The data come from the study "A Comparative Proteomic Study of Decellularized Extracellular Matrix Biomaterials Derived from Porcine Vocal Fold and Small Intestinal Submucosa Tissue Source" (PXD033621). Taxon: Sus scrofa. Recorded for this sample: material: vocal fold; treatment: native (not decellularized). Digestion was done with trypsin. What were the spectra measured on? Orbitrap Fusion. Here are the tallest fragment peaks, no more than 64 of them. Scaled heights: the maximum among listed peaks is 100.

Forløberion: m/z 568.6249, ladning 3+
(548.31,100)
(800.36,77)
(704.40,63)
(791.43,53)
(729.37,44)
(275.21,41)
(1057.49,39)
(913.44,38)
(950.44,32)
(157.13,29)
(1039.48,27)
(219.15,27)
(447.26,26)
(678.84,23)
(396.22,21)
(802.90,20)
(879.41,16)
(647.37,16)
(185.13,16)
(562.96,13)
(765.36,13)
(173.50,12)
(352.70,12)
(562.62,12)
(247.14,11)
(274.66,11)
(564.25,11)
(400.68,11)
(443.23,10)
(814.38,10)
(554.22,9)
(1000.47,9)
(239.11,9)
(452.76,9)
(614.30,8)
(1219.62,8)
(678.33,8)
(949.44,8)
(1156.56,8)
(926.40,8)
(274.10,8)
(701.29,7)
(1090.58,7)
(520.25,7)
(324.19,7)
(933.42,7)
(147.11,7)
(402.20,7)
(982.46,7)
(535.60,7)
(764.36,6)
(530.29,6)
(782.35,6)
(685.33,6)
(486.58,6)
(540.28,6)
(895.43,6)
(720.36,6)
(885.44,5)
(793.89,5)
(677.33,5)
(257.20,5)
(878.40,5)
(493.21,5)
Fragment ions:
147.11 y1
219.15 a2
239.11 int(TH)
247.14 b2
257.20 y2-18
274.10 int(TGD)
274.66 y5(2+)
275.21 y2
324.19 y6(2+)
352.70 y7(2+)
396.22 y8(2+)
400.68 b7(2+)
402.20 int(TGDK)
447.26 y4
452.76 y9(2+)
486.58 y14(3+)
520.25 b10-18(2+)
530.29 y5-18
535.60 y15(3+)
548.31 y5
562.62 precursor-18(3+)
562.96 precursor-18(3+) iso1
614.30 b5
647.37 y6
678.84 y13(2+)
685.33 b6
704.40 y7
720.36 y14-18(2+)
729.37 y14(2+)
782.35 b7-18
791.43 y8
793.89 y15-18(2+)
800.36 b7
802.90 y15(2+)
885.44 a8
895.43 b8-18
913.44 b8
982.46 b9-18
1000.47 b9
1039.48 b10-18
1057.49 b10
1090.58 y11
1156.56 b11
1219.62 y12
First choice: VFTHEADLSGVTGDKK
Match confidence: 99%
Elemental formula: C74H118N20O26
Calculated monoisotopic mass: 1702.8526 Da
Error: +0.2 ppm
Share of listed intensity explained: 79%
Cleavages seen: 14 of 15
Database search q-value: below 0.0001
Measured neutral mass: 1702.853 Da